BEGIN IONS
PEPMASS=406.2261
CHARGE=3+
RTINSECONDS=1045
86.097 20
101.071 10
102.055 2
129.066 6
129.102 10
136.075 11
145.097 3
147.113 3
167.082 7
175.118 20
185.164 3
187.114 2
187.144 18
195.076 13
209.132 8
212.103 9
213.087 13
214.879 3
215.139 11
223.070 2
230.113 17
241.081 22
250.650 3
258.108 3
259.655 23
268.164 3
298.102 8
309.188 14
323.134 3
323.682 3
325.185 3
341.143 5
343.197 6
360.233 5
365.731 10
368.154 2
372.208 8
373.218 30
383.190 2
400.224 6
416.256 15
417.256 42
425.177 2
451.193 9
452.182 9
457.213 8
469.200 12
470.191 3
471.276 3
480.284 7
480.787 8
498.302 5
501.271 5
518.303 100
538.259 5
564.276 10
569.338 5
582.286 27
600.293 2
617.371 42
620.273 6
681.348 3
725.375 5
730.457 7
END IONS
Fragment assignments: 175.12 is y_1 +R, 360.23 is y_3 +GK, 417.26 is y_4 +G, 209.13 is y_4++, 518.30 is y_5 +T, 259.66 is y_5++, 617.37 is y_6 +V, 309.19 is y_6++, 730.46 is y_7 +L, 365.73 is y_7++, 416.26 is y_8++ +T, 480.28 is y_10++ +GA, 258.11 is b_2 +QE, 600.29 is b_6, 250.65 is y_5-H2O++, 471.28 is y_10-H2O++, 241.08 is b_2-NH3, 298.10 is b_3-NH3, 368.15 is b_4-H2O, 469.20 is b_5-H2O, 470.19 is b_5-NH3, 582.29 is b_6-H2O, 681.35 is b_7-H2O, 101.07 is a_1, 230.11 is a_2, 400.22 is prec-H2O+++, 129.07 is int. GA, 187.14 is int. TL-CO, 215.14 is int. TL, 343.20 is int. GATL, 86.10 is immonium L/I, 102.06 is immonium E, 480.79 is y_10++ M+1
Putative peptide: QEGATLVTGGKR 99%
Modified residues: none
Formula: C50H89N17O18
Matched intensity: 70%
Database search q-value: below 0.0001
Observed mass: 1215.656 Da
Order taken from the database: Q1-E2, G3-A4, G10-K11

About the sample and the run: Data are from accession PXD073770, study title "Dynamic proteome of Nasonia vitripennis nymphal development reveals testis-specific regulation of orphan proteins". Sample source (organism): Nasonia vitripennis. Digest: trypsin. Tandem mass spectra were obtained on Q Exactive HF.